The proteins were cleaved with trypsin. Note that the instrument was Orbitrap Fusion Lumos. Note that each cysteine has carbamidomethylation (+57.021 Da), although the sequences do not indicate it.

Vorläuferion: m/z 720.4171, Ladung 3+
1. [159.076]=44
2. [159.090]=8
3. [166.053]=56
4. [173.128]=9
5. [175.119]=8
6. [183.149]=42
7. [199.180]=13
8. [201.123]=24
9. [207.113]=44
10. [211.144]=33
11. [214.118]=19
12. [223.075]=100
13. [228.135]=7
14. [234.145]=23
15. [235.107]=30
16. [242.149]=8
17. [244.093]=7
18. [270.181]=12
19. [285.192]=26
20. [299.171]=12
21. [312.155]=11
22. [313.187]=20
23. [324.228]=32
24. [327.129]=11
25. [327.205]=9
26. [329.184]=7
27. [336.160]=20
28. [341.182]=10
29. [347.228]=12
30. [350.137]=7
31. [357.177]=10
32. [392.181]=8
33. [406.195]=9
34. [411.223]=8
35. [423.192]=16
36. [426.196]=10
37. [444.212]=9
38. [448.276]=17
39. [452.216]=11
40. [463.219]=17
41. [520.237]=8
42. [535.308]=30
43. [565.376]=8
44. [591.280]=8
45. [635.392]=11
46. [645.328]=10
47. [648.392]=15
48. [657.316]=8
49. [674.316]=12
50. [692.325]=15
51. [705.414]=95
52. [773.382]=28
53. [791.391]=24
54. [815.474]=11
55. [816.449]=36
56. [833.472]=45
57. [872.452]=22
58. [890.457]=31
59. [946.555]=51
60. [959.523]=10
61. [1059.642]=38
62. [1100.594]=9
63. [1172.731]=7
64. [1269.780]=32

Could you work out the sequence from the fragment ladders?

The neutral mass of the precursor (m/z 720.4171, 3+) is 2158.229 Da.

Beginning at water plus a proton (19.018), read the y ions from the C-terminus:
y2 234.145: +215.127 = perhaps K + S (order unknown)
y3 347.228: +113.083 = L/I
y4 448.276: +101.048 = T
y5 535.308: +87.032 = S
y6 648.392: +113.084 = L/I
y7 705.414: +57.022 = G
y8 833.472: +128.058 = Q
y9 946.555: +113.083 = L/I
y10 1059.642: +113.087 = L/I
y11 1172.731: +113.089 = L/I
y12 1269.780: +97.049 = P
Remaining mass between the last y ion and MH+: 889.46 = an unassigned stretch

b ions in order from the N-terminus, measured from a proton (1.007):
b2 235.107: +234.100 = perhaps A + Y, or F + S, or H + P (order unknown)
b4 463.219: +228.112 = perhaps D + L/I, or E + V, or M + P (order unknown)
b5 591.280: +128.061 = Q
b6 692.325: +101.045 = T
b7 791.391: +99.066 = V
b8 890.457: +99.066 = V
b10 1100.594: +210.137 = perhaps L/I + P (order unknown)

These steps get as far as (234.100 Da)(228.112 Da)QTVVPLLLQGLSTL(215.127 Da), leaving the gaps open. Leu and Ile weigh the same, so both are written L.

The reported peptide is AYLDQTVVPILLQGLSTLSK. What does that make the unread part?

Gap 234.100 -> AY (234.100)
Gap 228.112 -> LD (228.111)
Gap 215.127 -> SK (215.127)
Whole peptide: calculated 2158.225 Da, measured 2158.229.

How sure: 99%
Peak annotations: [(234.145, "y2"), (347.228, "y3"), (448.276, "y4"), (535.308, "y5"), (648.392, "y6"), (705.414, "y7"), (833.472, "y8"), (946.555, "y9"), (1059.642, "y10"), (1172.731, "y11"), (1269.780, "y12"), (635.392, "y12²⁺"), (235.107, "b2"), (463.219, "b4"), (591.280, "b5"), (692.325, "b6"), (791.391, "b7"), (890.457, "b8"), (1100.594, "b10"), (816.449, "y8-NH3"), (674.316, "b6-H2O"), (773.382, "b7-H2O"), (872.452, "b8-H2O"), (207.113, "a2"), (173.128, "int. TV-CO"), (183.149, "int. PI-CO"), (201.123, "int. TV"), (211.144, "int. PI"), (242.149, "int. LQ"), (244.093, "int. DQ"), (299.171, "int. LQG"), (324.228, "int. PIL"), (329.184, "int. QTV"), (357.177, "int. LDQ"), (392.181, "int. YLD"), (444.212, "int. DQTV"), (520.237, "int. YLDQ")]